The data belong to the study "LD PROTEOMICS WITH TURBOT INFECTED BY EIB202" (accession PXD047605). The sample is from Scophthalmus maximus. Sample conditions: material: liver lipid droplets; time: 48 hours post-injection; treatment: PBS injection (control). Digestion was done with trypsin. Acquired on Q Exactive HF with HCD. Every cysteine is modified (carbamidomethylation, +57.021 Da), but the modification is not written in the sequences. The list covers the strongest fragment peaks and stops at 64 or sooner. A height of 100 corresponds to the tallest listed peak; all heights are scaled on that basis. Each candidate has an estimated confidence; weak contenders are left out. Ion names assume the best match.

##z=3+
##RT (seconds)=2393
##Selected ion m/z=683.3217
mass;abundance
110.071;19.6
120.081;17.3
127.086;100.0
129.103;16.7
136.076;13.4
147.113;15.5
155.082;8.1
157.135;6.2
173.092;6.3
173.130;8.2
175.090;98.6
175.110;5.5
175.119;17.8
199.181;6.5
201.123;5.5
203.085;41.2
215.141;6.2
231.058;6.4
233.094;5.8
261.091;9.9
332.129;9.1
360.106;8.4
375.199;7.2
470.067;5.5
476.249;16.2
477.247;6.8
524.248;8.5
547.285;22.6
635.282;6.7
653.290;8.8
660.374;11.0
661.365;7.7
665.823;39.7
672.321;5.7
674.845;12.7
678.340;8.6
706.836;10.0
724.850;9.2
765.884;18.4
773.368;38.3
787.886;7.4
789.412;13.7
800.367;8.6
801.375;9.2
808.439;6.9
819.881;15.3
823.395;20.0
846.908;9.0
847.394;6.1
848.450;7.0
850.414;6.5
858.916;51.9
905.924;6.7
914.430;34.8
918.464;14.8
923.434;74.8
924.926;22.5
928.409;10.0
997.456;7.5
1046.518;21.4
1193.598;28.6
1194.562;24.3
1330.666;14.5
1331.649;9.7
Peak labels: y1 (175.12) | y3 (375.20) | y4 (476.25) | y5 (547.29) | y6 (660.37) | y7 (789.41) | y8 (918.46) | y9 (1046.52) | y10 (1193.60) | y11++ (665.82) | y13++ (765.88) | y14++ (823.40) | y15++ (858.92) | y16++ (923.43) | b2 (203.09) | b3 (332.13) | y15-NH3++ (850.41) | y16-H2O++ (914.43) | b17-H2O++ (928.41) | a2 (175.09) | int AT-H2O (155.08) | int AT (173.09) | int SL-CO (173.13) | int SL (201.12) | int ME-CO (233.09) | int ME (261.09) | imm H (110.07) | imm F (120.08)
Proposed sequence: AMEADSLHFQEELATAER
Estimated confidence: 99%
Modified residues: none
Mass error: +5.7 ppm
Matched intensity: 58%
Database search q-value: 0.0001
Observed mass: 2046.943 Da
Residues whose order the peaks leave open: A1-M2, S6-L7, A16-E17